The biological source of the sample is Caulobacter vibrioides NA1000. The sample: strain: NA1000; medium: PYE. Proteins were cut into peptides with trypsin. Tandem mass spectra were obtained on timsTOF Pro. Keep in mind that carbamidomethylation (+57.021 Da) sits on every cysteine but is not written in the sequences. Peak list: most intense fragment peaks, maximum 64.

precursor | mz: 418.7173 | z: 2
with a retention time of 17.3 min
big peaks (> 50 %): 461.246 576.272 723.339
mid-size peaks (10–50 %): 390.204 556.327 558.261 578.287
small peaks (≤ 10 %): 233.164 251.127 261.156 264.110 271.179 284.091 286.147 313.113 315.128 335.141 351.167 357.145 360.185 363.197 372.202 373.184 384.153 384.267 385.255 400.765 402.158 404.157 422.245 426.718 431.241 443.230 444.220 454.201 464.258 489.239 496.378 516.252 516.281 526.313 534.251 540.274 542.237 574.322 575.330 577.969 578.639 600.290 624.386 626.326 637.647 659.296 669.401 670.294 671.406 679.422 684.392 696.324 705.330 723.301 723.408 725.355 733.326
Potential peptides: {"IFDASGAR": "secure"}
Modifications: none
Backbone bonds with an ion: 5 of 7
Source protein: Glutamine--fructose-6-phosphate aminotransferase [isomerizing] (glmS, Q9ABV2)
Organism: Caulobacter vibrioides
Observed mass: 835.420 Da
Peak identities:
- a2, 233.164
- b2, 261.156
- y3-NH3, 286.147
- y4-H2O, 372.202
- y4-NH3, 373.184
- y4, 390.204
- y5-H2O, 443.230
- y5-NH3, 444.220
- y5, 461.246
- b5-H2O, 516.252
- b5, 534.251
- y6-H2O, 558.261
- y6, 576.272
- y7-H2O, 705.330
- y7, 723.339